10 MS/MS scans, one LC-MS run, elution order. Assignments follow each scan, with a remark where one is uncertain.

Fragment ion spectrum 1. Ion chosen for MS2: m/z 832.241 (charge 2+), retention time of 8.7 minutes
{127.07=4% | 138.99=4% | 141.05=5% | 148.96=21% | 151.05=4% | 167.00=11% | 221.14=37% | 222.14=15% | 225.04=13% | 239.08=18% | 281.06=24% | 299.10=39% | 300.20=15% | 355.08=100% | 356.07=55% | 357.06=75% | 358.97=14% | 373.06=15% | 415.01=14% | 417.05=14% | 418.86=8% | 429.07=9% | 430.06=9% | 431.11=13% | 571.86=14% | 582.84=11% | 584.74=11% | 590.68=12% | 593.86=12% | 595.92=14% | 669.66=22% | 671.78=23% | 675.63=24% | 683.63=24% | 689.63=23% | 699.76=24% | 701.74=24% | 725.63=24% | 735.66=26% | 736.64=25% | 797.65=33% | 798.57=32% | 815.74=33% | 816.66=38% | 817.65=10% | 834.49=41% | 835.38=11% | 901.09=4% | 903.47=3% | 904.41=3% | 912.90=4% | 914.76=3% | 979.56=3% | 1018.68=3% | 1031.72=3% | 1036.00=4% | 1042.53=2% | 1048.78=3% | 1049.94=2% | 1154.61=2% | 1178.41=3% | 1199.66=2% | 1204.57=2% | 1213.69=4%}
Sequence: none found

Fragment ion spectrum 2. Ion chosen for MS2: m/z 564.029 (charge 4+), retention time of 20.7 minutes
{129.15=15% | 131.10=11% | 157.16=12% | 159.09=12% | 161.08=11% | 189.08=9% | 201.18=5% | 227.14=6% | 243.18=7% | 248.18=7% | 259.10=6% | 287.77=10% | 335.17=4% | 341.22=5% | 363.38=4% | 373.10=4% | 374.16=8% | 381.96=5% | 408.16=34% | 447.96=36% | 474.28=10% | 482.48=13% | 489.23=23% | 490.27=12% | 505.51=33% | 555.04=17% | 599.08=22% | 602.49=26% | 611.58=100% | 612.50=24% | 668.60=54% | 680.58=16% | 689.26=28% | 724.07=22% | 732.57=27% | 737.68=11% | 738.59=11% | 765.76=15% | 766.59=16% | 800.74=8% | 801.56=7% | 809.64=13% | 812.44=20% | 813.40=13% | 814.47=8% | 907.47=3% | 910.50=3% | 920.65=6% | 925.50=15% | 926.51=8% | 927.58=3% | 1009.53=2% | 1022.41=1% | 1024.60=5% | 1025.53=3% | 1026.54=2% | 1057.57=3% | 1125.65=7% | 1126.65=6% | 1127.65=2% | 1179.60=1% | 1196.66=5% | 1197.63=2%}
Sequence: TSPEM[Oxidation]DIQNPDDGARKPIPR
Chance of being right: 90%
Assigned peaks:
{129.15=15% none | 131.10=11% none | 157.16=12% y1-H2O | 159.09=12% none | 161.08=11% a2 | 189.08=9% b2 | 201.18=5% none | 227.14=6% none | 243.18=7% none | 248.18=7% none | 259.10=6% none | 287.77=10% none | 335.17=4% none | 341.22=5% none | 363.38=4% none | 373.10=4% none | 374.16=8% none | 381.96=5% none | 408.16=34% y11+++ | 447.96=36% y8++ | 474.28=10% none | 482.48=13% y4 | 489.23=23% none | 490.27=12% none | 505.51=33% y9++ | 555.04=17% none | 599.08=22% none | 602.49=26% y11-H2O++ | 611.58=100% y11++ | 612.50=24% none | 668.60=54% y12++ | 680.58=16% b12++ | 689.26=28% y18+++ | 724.07=22% none | 732.57=27% y13++ | 737.68=11% none | 738.59=11% none | 765.76=15% none | 766.59=16% y6 | 800.74=8% none | 801.56=7% none | 809.64=13% none | 812.44=20% none | 813.40=13% none | 814.47=8% none | 907.47=3% none | 910.50=3% none | 920.65=6% none | 925.50=15% none | 926.51=8% none | 927.58=3% none | 1009.53=2% y9 | 1022.41=1% none | 1024.60=5% none | 1025.53=3% none | 1026.54=2% none | 1057.57=3% none | 1125.65=7% none | 1126.65=6% none | 1127.65=2% none | 1179.60=1% none | 1196.66=5% none | 1197.63=2% none}

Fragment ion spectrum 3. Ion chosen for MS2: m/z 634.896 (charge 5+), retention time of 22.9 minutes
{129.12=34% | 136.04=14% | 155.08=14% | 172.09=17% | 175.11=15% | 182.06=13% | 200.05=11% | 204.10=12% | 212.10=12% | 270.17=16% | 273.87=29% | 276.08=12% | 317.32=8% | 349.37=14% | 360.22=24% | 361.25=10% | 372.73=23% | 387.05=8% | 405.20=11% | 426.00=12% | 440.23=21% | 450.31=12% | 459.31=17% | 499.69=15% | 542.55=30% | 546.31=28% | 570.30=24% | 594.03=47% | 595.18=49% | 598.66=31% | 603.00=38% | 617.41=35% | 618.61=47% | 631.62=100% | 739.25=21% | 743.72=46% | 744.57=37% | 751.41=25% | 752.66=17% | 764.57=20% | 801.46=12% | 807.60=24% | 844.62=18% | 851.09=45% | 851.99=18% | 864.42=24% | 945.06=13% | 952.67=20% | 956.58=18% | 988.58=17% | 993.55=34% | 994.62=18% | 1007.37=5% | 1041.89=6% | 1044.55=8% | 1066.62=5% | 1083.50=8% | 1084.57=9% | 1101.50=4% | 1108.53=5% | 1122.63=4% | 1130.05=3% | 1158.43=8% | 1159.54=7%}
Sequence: not identified

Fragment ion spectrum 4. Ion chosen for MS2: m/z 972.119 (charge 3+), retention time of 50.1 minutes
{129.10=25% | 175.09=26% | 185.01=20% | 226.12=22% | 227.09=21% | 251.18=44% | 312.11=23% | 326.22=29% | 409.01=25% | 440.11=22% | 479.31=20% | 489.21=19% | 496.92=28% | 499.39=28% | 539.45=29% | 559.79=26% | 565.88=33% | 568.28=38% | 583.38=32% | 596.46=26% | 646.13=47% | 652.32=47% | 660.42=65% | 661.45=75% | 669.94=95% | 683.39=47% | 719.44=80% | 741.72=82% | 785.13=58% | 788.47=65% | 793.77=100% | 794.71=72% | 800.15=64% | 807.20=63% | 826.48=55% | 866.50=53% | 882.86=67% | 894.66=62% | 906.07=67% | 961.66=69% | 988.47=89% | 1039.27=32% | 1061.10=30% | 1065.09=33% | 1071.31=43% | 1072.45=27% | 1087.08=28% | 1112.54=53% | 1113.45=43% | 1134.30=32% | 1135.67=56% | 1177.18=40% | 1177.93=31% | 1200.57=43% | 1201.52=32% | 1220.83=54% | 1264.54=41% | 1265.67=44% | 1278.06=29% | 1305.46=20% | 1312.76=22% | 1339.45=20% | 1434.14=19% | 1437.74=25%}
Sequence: LHSSKGEEEDPEVNVEM[Oxidation]SLQDEIQR
Chance of being right: 90%
Assigned peaks:
{129.10=25% none | 175.09=26% y1 | 185.01=20% none | 226.12=22% none | 227.09=21% none | 251.18=44% b2 | 312.11=23% none | 326.22=29% none | 409.01=25% none | 440.11=22% none | 479.31=20% none | 489.21=19% none | 496.92=28% none | 499.39=28% b9++ | 539.45=29% none | 559.79=26% none | 565.88=33% none | 568.28=38% none | 583.38=32% none | 596.46=26% b11-H2O++ | 646.13=47% none | 652.32=47% none | 660.42=65% y5 | 661.45=75% none | 669.94=95% b12++ | 683.39=47% none | 719.44=80% b13++ | 741.72=82% none | 785.13=58% none | 788.47=65% y6 | 793.77=100% none | 794.71=72% none | 800.15=64% none | 807.20=63% none | 826.48=55% none | 866.50=53% none | 882.86=67% none | 894.66=62% none | 906.07=67% none | 961.66=69% none | 988.47=89% y8 | 1039.27=32% none | 1061.10=30% none | 1065.09=33% none | 1071.31=43% none | 1072.45=27% none | 1087.08=28% none | 1112.54=53% b10 | 1113.45=43% b10 isotope | 1134.30=32% none | 1135.67=56% y9 | 1177.18=40% none | 1177.93=31% none | 1200.57=43% none | 1201.52=32% none | 1220.83=54% none | 1264.54=41% y10 | 1265.67=44% none | 1278.06=29% none | 1305.46=20% none | 1312.76=22% none | 1339.45=20% none | 1434.14=19% none | 1437.74=25% b13}

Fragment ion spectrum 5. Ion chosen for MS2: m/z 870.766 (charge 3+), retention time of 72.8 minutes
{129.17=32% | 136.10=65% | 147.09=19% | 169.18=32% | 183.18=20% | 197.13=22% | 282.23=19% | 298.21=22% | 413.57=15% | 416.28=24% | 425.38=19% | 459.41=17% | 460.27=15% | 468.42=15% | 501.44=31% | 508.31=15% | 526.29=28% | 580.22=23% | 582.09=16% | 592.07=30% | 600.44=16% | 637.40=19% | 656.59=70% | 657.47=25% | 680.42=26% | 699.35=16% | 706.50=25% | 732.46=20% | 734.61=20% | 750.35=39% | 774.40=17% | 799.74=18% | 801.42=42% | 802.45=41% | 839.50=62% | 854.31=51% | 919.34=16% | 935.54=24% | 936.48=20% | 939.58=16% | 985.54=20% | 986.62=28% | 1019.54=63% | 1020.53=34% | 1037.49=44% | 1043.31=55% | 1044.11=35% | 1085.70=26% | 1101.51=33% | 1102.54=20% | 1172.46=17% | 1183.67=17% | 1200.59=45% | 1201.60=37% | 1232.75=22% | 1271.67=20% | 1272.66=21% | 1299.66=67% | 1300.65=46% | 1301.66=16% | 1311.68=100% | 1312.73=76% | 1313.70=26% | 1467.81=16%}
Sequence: RTFDETVSTYVPLAQQVEDFHK
Chance of being right: 90%
Assigned peaks:
{129.17=32% a1 | 136.10=65% imm(Y) | 147.09=19% y1 | 169.18=32% none | 183.18=20% none | 197.13=22% none | 282.23=19% none | 298.21=22% none | 413.57=15% none | 416.28=24% none | 425.38=19% b7++ | 459.41=17% none | 460.27=15% none | 468.42=15% none | 501.44=31% none | 508.31=15% none | 526.29=28% none | 580.22=23% none | 582.09=16% none | 592.07=30% none | 600.44=16% none | 637.40=19% none | 656.59=70% y11++ | 657.47=25% none | 680.42=26% none | 699.35=16% none | 706.50=25% none | 732.46=20% none | 734.61=20% none | 750.35=39% b6 | 774.40=17% y6 | 799.74=18% none | 801.42=42% none | 802.45=41% none | 839.50=62% none | 854.31=51% none | 919.34=16% b8-NH3 or b16++ | 935.54=24% none | 936.48=20% none | 939.58=16% none | 985.54=20% none | 986.62=28% none | 1019.54=63% none | 1020.53=34% none | 1037.49=44% b9 | 1043.31=55% none | 1044.11=35% none | 1085.70=26% none | 1101.51=33% y9 | 1102.54=20% y9 isotope | 1172.46=17% none | 1183.67=17% none | 1200.59=45% b10 | 1201.60=37% b10 isotope | 1232.75=22% b21++ | 1271.67=20% none | 1272.66=21% none | 1299.66=67% b11 | 1300.65=46% b11 isotope | 1301.66=16% none | 1311.68=100% y11 | 1312.73=76% y11 isotope | 1313.70=26% none | 1467.81=16% none}

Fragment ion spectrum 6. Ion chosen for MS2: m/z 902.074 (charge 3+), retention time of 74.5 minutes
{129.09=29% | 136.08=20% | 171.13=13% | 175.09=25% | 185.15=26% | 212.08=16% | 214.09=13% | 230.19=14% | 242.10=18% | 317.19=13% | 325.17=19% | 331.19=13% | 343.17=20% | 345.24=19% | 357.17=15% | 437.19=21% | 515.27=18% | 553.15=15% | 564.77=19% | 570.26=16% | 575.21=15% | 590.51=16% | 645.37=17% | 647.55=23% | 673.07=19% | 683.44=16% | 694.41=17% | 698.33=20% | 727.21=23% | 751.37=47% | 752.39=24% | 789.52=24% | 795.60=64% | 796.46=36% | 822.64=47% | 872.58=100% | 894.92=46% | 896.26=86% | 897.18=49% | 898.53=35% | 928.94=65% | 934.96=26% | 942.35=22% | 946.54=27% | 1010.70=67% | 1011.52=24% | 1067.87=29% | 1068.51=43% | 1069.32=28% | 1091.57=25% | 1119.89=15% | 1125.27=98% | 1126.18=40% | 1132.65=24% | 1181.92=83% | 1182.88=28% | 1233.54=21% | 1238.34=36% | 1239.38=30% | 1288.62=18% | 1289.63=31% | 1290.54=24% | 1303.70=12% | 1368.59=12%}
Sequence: unassigned

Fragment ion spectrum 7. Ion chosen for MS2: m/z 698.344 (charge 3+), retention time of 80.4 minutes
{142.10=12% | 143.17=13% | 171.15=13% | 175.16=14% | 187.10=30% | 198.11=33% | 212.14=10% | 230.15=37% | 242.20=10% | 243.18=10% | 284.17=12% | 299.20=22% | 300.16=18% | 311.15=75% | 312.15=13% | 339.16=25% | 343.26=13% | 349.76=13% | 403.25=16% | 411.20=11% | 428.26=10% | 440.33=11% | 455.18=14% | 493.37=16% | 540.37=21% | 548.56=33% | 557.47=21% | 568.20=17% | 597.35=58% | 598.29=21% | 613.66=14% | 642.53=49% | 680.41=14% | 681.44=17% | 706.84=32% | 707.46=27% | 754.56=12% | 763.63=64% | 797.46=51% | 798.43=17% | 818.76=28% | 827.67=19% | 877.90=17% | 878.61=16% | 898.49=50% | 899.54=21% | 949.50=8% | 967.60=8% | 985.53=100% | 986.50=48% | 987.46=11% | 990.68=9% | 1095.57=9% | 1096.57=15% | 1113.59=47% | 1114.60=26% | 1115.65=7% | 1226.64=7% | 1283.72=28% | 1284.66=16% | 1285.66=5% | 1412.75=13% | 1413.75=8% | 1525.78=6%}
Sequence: unidentified

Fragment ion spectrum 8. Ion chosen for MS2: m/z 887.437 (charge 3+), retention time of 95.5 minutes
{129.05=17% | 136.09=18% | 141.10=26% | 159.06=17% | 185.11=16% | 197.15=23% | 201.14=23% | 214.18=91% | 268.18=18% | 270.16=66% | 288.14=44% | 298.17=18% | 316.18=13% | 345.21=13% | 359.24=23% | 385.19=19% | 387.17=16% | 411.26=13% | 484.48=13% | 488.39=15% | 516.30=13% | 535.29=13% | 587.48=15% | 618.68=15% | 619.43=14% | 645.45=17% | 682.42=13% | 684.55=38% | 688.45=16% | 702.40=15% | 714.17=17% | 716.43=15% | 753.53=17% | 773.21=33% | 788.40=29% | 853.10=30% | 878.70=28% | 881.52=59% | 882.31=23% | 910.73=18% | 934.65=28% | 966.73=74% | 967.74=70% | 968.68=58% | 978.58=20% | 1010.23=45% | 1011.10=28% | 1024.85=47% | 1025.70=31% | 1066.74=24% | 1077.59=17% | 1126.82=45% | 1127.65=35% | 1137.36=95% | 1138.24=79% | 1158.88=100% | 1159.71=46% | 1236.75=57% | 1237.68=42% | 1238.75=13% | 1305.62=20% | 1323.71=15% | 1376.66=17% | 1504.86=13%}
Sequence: VNMPSLSPAELWQATNRWDLM[Oxidation]GK
Chance of being right: 90%
Assigned peaks:
{129.05=17% y1-H2O | 136.09=18% none | 141.10=26% none | 159.06=17% imm(W) | 185.11=16% none | 197.15=23% b2-NH3 | 201.14=23% none | 214.18=91% b2 | 268.18=18% none | 270.16=66% none | 288.14=44% none | 298.17=18% none | 316.18=13% none | 345.21=13% b3 | 359.24=23% none | 385.19=19% none | 387.17=16% none | 411.26=13% none | 484.48=13% none | 488.39=15% none | 516.30=13% none | 535.29=13% none | 587.48=15% none | 618.68=15% none | 619.43=14% none | 645.45=17% none | 682.42=13% none | 684.55=38% none | 688.45=16% none | 702.40=15% none | 714.17=17% none | 716.43=15% none | 753.53=17% none | 773.21=33% y20+++ | 788.40=29% none | 853.10=30% none | 878.70=28% none | 881.52=59% precursor-H2O+++ | 882.31=23% none | 910.73=18% none | 934.65=28% none | 966.73=74% y16++ | 967.74=70% none | 968.68=58% none | 978.58=20% none | 1010.23=45% y17++ | 1011.10=28% none | 1024.85=47% none | 1025.70=31% none | 1066.74=24% y18++ | 1077.59=17% none | 1126.82=45% none | 1127.65=35% none | 1137.36=95% none | 1138.24=79% none | 1158.88=100% y20++ | 1159.71=46% none | 1236.75=57% none | 1237.68=42% none | 1238.75=13% none | 1305.62=20% none | 1323.71=15% none | 1376.66=17% none | 1504.86=13% none}

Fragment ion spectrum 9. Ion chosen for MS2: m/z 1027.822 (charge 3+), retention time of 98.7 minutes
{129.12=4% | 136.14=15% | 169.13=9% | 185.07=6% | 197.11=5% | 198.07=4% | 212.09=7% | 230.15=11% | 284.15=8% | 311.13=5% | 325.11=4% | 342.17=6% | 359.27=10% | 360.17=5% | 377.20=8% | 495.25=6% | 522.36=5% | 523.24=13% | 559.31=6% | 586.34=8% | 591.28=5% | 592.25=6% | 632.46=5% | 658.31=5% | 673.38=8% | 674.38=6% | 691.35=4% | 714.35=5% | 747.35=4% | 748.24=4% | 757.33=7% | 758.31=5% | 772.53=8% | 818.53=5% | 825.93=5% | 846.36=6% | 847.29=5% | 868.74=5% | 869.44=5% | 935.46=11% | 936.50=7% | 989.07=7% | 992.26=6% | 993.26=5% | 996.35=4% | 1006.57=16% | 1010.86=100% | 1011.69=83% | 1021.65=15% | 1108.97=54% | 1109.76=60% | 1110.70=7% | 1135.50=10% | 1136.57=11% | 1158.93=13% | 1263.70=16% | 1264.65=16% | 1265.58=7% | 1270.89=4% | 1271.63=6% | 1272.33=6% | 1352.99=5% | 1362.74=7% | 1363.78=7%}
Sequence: unknown

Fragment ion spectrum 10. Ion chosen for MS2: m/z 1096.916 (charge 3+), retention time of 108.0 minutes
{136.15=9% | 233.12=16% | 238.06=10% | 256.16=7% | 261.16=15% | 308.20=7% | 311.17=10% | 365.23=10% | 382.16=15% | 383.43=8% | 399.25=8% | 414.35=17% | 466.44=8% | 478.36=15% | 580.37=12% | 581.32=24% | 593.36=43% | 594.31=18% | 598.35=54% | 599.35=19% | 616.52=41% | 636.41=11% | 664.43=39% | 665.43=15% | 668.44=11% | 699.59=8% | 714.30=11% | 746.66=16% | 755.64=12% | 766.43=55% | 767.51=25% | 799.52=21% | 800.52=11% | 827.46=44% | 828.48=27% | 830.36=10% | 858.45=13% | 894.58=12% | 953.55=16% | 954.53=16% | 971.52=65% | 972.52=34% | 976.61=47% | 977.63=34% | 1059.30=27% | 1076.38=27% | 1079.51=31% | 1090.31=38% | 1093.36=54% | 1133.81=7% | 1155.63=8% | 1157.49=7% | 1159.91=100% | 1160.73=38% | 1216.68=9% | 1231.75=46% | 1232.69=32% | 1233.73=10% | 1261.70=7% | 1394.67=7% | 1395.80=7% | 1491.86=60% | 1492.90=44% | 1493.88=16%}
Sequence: QQAAQAPYIPPLGLDAYPYPSAPLPAPSPGLK
Chance of being right: 90%
Assigned peaks:
{136.15=9% imm(Y) | 233.12=16% none | 238.06=10% none | 256.16=7% none | 261.16=15% none | 308.20=7% none | 311.17=10% b3-NH3 | 365.23=10% none | 382.16=15% b4-NH3 | 383.43=8% none | 399.25=8% b4 | 414.35=17% y4 | 466.44=8% none | 478.36=15% none | 580.37=12% y6-H2O or b6-H2O | 581.32=24% b6-NH3 or y6-NH3 | 593.36=43% none | 594.31=18% none | 598.35=54% y6 or b6 | 599.35=19% none | 616.52=41% y13++ | 636.41=11% none | 664.43=39% none | 665.43=15% none | 668.44=11% b13++ | 699.59=8% none | 714.30=11% none | 746.66=16% y15++ | 755.64=12% none | 766.43=55% y8 | 767.51=25% y8 isotope | 799.52=21% none | 800.52=11% none | 827.46=44% none | 828.48=27% none | 830.36=10% a8 | 858.45=13% b8 | 894.58=12% none | 953.55=16% b9-H2O | 954.53=16% b9-NH3 | 971.52=65% b9 | 972.52=34% b9 isotope | 976.61=47% y10 | 977.63=34% none | 1059.30=27% none | 1076.38=27% none | 1079.51=31% none | 1090.31=38% none | 1093.36=54% none | 1133.81=7% none | 1155.63=8% none | 1157.49=7% b22++ | 1159.91=100% y23++ | 1160.73=38% none | 1216.68=9% none | 1231.75=46% y13 | 1232.69=32% y13 isotope | 1233.73=10% none | 1261.70=7% b12-NH3 | 1394.67=7% none | 1395.80=7% none | 1491.86=60% y15 | 1492.90=44% y15 isotope | 1493.88=16% none}

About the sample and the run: The sample was obtained from Homo sapiens. The sample: strain: HEK293T; material: cells; extract: GFP-Trap immunoprecipitate, on-bead tryptic digest. Protease: trypsin. Measured on Orbitrap Fusion (HCD). Fragment m/z values are accurate only to about 0.5.